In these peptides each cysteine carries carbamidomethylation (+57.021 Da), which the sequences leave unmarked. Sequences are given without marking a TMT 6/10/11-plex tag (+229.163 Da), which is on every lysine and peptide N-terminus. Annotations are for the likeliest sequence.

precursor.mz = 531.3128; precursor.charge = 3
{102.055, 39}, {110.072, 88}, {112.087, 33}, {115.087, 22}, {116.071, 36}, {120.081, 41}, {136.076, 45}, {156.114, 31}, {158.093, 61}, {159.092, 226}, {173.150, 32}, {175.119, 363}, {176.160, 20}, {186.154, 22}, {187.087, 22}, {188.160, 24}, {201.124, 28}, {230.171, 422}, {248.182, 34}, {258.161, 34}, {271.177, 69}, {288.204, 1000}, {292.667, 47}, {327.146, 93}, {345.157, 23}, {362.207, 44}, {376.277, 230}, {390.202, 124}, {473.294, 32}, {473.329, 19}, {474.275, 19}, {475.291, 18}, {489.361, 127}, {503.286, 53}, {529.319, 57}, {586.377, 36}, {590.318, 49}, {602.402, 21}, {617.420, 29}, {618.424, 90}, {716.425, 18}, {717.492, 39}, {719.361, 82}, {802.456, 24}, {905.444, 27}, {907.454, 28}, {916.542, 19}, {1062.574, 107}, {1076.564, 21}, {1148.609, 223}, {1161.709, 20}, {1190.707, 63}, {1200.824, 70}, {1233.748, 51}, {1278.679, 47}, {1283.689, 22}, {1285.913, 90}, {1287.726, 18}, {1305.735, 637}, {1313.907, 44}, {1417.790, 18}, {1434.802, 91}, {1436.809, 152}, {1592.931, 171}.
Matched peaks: y1 +R at 175.119, y2 +I at 288.204, b1 +C at 390.202, b2 +I at 503.286, b3 +S at 590.318, b4 +E at 719.361, y1-NH3 at 158.093, y2-NH3 at 271.177, a1 at 362.207, a2 at 475.291, int. LKD at 586.377, imm. E at 102.055, imm. R-NH3 at 112.087, cleaved tag at 230.171
Best candidate: CISELKDIR
Confidence: confident, 99%
PTMs: only the fixed ones; Chemical formula: C63[13C]8H124N16[15N]2O20S; Calculated mass: 1590.9169 Da; Cleavages seen: 6 of 8; Protein: Plectin (PLEC, Q15149); Neutral mass: 1590.917 Da; Order not fixed by the main ion series: L5-D7

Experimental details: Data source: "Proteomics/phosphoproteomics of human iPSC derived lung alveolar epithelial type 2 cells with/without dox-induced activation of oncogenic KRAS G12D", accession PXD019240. Species: Homo sapiens. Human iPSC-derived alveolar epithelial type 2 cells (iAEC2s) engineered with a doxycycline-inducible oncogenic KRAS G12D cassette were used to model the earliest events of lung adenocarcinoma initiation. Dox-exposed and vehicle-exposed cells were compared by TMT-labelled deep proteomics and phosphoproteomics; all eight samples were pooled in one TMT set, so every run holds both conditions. Conditions of this sample: strain: iPSC line with NKX2-1 GFP and SFTPC tdTomato reporters; material: iPSC-derived alveolar epithelial type 2 cells; genotype: doxycycline-inducible KRAS G12D in AAVS1; extract: whole proteome; tmt mix: doxycycline vs vehicle. Peptides were generated by digestion with trypsin. MS instrument: Q Exactive HF-X. The peak lists were processed by MaxQuant, which moves fragments of known charge to their 1+ m/z.